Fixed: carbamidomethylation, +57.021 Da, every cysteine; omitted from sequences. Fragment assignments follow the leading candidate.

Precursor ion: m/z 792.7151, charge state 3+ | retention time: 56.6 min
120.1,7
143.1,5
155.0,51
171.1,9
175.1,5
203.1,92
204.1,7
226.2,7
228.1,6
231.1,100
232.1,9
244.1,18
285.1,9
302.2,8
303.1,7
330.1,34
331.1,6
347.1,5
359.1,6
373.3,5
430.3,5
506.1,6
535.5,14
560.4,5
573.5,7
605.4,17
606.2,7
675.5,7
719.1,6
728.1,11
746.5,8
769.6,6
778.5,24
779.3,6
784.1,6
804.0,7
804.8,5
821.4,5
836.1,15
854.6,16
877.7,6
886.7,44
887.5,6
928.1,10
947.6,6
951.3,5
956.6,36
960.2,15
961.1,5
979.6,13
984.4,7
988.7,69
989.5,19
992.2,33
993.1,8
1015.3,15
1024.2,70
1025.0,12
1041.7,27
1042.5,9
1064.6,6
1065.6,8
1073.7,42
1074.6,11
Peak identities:
- y1+, 175.1
- y5+, 560.4
- y8+, 984.4
- y13++, 728.1
- y15++, 836.1
- y16++, 886.7
- y17++, 960.2
- y18++, 988.7
- y19++, 1024.2
- y20++, 1073.7
- b2+, 231.1
- b3+, 330.1
- b6+, 605.4
- y2-H2O+, 285.1
- y18-H2O++, 979.6
- a2+, 203.1
- a3+, 302.2
- a5+, 430.3
- y14++ or b15++, 778.5
- F immonium, 120.1
Candidates, best first:
#1 VMVAGFTDTSGTPKYNM(+15.99)GLSQR: almost certain, 99%
Elemental formula: C101H162N28O34S2
Cleavages seen: 10 of 21
Stretches of unproven order: V1-M2, D8-T9, S10-K14, Y15-M17, G18-Q21

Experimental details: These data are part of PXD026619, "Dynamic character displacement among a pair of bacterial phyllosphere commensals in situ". The study's record names Rhizobium sp. Leaf68 and Sphingomonas sp. Leaf257. Digestion was done with trypsin. The measurements used Orbitrap Fusion as the mass spectrometer and HCD for fragmentation. Fragments were measured at unit resolution, so match them within 0.5 m/z.